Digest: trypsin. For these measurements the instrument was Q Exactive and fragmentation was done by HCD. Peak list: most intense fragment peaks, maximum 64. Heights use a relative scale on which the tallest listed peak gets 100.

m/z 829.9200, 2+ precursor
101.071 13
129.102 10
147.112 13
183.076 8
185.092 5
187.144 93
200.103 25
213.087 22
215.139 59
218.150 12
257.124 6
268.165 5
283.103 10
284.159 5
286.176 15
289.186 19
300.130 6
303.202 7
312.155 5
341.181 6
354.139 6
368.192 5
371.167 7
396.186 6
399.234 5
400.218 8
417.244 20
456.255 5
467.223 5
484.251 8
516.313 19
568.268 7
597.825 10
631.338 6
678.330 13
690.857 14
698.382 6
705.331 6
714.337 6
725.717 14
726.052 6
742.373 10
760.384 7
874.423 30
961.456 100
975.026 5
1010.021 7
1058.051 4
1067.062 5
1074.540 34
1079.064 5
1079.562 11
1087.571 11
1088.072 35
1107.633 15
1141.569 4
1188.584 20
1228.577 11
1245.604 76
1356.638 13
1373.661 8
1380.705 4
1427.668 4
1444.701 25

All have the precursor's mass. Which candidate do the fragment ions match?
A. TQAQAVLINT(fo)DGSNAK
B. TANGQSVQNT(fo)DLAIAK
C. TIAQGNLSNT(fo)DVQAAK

The answer is C.

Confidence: very likely
Ions assigned: 101.071 (Q immonium), 129.102 (y1-H2O), 147.112 (y1), 187.144 (a2), 200.103 (AQ internal), 215.139 (b2), 218.150 (y2), 257.124 (AQG internal), 268.165 (b3-H2O), 286.176 (b3), 289.186 (y3), 300.130 (QGN internal), 371.167 (AQGN internal), 399.234 (y4-H2O), 400.218 (y4-NH3), 417.244 (y4), 516.313 (y5), 568.268 (b6-NH3), 631.338 (y6), 678.330 (y13-H2O²⁺), 698.382 (b7), 714.337 (y14-NH3²⁺), 742.373 (y7-H2O), 760.384 (y7), 874.423 (y8), 961.456 (y9), 1074.540 (y10), 1188.584 (y11), 1228.577 (y12-NH3), 1245.604 (y12), 1356.638 (y13-NH3), 1373.661 (y13), 1427.668 (y14-NH3), 1444.701 (y14)